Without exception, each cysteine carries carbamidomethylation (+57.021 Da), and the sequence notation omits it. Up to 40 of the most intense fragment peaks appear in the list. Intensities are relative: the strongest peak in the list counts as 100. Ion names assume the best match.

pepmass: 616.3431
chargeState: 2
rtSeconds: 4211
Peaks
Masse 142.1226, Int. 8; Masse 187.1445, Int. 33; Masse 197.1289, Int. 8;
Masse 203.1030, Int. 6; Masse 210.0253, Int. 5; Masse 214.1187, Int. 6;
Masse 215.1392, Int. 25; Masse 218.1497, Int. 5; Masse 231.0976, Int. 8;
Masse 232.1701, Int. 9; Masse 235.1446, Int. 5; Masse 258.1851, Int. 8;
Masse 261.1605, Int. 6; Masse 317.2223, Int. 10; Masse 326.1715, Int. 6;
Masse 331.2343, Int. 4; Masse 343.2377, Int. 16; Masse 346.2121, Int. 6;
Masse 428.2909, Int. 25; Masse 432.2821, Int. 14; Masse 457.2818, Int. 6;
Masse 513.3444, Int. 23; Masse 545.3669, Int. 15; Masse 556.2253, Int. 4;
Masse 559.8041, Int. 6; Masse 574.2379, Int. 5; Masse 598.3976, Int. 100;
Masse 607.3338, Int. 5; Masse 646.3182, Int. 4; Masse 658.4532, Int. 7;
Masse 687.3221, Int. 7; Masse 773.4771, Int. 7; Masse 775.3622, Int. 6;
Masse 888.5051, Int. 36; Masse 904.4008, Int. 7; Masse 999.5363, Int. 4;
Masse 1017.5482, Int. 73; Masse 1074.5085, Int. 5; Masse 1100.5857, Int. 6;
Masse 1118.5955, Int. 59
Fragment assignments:
218.15  y2
331.23  y3
432.28  y4
545.37  y5
658.45  y6
773.48  y7
888.51  y8
1017.55  y9
1118.60  y10
559.80  y10++
215.14  b2
574.24  b5
687.32  b6
999.54  y9-H2O
1100.59  y10-H2O
197.13  b2-H2O
326.17  b3-H2O
556.23  b5-H2O
187.14  a2
607.33  precursor-H2O++
203.10  int. TE-CO
231.10  int. TE
Call: ITEDDIITLAK
ID confidence: 0.99
Elemental formula: C54H94N12O20
Theoretical neutral mass: 1230.6707 Da
Precursor mass error: +0.7 ppm
Explained intensity: 57%
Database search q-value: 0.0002
From protein: Phosphoenolpyruvate synthase (ppsA, A0A916KM13)
Taxon: Dehalococcoides mccartyi
Stretches of unproven order: A10-K11

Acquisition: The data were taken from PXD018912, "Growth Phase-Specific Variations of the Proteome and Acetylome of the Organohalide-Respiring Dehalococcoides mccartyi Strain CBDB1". Taxonomy: Dehalococcoides mccartyi CBDB1. Urea lysis with freeze/thaw and sonication, DTT/IAA, trypsin digestion, C18 desalting; acetyl-lysine peptides enriched with PTMScan antibody beads; nanoLC C18 100 min gradient, Orbitrap Fusion or Q Exactive HF, HCD data-dependent acquisition. Sample details: strain: CBDB1; material: cells; medium: carbonate-buffered synthetic medium with acetate, hydrogen and 1,2,3-trichlorobenzene. Digestion: trypsin.